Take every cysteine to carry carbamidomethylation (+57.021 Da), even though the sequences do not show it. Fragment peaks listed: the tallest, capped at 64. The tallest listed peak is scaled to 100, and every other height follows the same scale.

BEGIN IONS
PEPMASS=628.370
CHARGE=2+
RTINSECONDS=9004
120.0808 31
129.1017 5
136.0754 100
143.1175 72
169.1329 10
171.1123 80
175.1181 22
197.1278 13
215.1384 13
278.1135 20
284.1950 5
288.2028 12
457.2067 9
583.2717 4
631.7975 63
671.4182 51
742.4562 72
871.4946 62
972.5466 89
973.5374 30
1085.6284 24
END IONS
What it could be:
1. AVLTEAGNVLLR, probability 99%
Chemical formula: C55H98N16O17; Matched intensity: 65%; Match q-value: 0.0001; Protein match: Transcriptional regulator, LysR family (PP_4539, Q88EC7); Residues: 60-71; Organism: Pseudomonas putida; Neutral mass: 1254.725 Da
Matched peaks:
175.1181 → y1
288.2028 → y2
671.4182 → y6
742.4562 → y7
871.4946 → y8
972.5466 → y9
1085.6284 → y10
171.1123 → b2
284.1950 → b3
143.1175 → a2
197.1278 → int LT-H2O
215.1384 → int LT

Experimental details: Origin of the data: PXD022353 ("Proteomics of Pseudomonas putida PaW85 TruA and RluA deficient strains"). The biological material was derived from Pseudomonas putida KT2440. Conditions of this sample: strain: PaW85 (KT2440 isogenic); material: whole cells; genotype: rluA deletion; medium: M9 glucose + casamino acids; time: mid-log phase. Proteolysis was carried out with trypsin. Measured on LTQ Orbitrap XL.